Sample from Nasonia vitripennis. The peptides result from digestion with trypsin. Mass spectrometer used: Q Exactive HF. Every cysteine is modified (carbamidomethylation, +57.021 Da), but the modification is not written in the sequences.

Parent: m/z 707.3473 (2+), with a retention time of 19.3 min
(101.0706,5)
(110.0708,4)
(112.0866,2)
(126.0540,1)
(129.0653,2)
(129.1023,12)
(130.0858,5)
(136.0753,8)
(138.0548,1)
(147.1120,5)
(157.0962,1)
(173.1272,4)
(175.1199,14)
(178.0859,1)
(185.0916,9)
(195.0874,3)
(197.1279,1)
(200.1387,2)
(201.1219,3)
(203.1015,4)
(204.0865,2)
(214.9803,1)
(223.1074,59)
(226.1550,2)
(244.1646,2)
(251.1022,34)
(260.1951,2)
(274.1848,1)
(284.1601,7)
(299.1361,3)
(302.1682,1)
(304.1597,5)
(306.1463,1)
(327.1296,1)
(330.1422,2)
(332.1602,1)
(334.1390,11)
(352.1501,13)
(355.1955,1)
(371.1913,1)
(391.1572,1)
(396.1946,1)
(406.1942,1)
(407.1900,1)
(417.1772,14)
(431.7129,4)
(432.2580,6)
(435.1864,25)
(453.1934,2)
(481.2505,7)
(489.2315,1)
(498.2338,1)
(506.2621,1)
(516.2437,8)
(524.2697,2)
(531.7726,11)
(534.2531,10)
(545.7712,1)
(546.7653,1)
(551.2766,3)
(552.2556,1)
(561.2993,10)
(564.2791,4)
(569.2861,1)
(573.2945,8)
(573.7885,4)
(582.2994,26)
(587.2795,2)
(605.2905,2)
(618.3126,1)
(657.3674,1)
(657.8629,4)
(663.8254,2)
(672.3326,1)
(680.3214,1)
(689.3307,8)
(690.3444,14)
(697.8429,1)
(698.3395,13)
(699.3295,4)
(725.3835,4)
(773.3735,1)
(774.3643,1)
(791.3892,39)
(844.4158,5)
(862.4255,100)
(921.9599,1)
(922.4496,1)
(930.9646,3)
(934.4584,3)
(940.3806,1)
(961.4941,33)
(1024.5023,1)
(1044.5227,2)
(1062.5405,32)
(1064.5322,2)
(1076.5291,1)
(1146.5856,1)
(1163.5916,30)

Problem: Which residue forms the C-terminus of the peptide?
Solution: R (arginine).

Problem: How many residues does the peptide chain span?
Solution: The peptide has 12 residues.

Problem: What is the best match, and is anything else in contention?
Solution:
1. SYTTVATEEKER (0.99)

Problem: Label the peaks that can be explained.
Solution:
y(7): 862.4255
a(2): 223.1074
y(6): 791.3892
b(2): 251.1022
y(8): 961.4941
y(9): 1062.5405
y(10): 1163.5916
y(10)^2: 582.2994
b(4)-H2O: 435.1864
y(1): 175.1199
y(5): 690.3444
b(3): 352.1501
precursor-H2O^2: 698.3395
b(3)-H2O: 334.1390
y(9)^2: 531.7726
y(4): 561.2993
b(5)-H2O: 534.2531
internal-TT-H2O: 185.0916
y(10)-H2O^2: 573.2945
Y immonium: 136.0753
y(8)^2: 481.2505
internal-TTV-H2O: 284.1601
y(3): 432.2580
y(7)-H2O: 844.4158
y(2): 304.1597
internal-TT: 203.1015
y(7)^2: 431.7129
y(10)-NH3^2: 573.7885
internal-TV-CO: 173.1272
internal-TV: 201.1219
b(4): 453.1934
a(5): 524.2697
y(11)^2: 663.8254
y(9)-H2O: 1044.5227
b(6)-H2O: 605.2905
R-NH3 immonium: 112.0866
b(10)-H2O^2: 546.7653
b(5): 552.2556
internal-TTV: 302.1682
y(6)^2: 396.1946
y(6)-H2O: 773.3735
y(6)-NH3: 774.3643
y(5)-H2O: 672.3326